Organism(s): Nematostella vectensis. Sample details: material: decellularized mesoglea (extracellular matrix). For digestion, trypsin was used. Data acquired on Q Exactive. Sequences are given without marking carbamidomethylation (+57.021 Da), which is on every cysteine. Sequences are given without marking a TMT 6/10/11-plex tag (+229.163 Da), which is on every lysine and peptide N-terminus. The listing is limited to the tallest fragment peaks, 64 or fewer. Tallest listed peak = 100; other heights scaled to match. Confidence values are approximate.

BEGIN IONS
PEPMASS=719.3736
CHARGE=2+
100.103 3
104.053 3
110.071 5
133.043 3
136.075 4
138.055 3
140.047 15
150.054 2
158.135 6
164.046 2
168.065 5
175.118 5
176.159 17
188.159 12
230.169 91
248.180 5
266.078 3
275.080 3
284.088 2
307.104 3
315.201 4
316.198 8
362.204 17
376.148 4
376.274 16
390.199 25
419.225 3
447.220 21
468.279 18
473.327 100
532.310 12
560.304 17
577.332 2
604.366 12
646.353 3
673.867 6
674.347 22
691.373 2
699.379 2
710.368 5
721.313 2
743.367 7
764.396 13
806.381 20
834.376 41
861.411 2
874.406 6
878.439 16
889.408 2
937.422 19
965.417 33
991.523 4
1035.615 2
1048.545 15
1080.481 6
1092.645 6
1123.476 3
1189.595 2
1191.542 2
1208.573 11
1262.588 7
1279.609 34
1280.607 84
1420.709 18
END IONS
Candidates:
1) CGLNCMPK	0.99
PTMs: only the fixed ones
Molecular formula: C54[13C]8H106N14[15N]2O16S3
Precursor error: -1.2 ppm
Backbone bonds with an ion: 7 of 7
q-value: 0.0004
Organism: Nematostella vectensis
Measured neutral mass: 1436.733 Da
Residues the ladder does not order: none
Peak identities: 473.327 = y2, 230.169 = tag ion, 834.376 = b5, 965.417 = b6, 390.199 = b1, 674.347 = b4, 447.220 = b2, 806.381 = a5, 937.422 = a6, 362.204 = a1, 560.304 = b3, 376.274 = y1, 878.439 = y5, 1048.545 = y7, 764.396 = y4, 532.310 = a3, 604.366 = y3, 710.368 = parent-H2O^2+, 991.523 = y6, 104.053 = imm(M), 646.353 = a4, 133.043 = imm(C(cam)), 275.080 = int. NC, 419.225 = a2, 861.411 = y5-NH3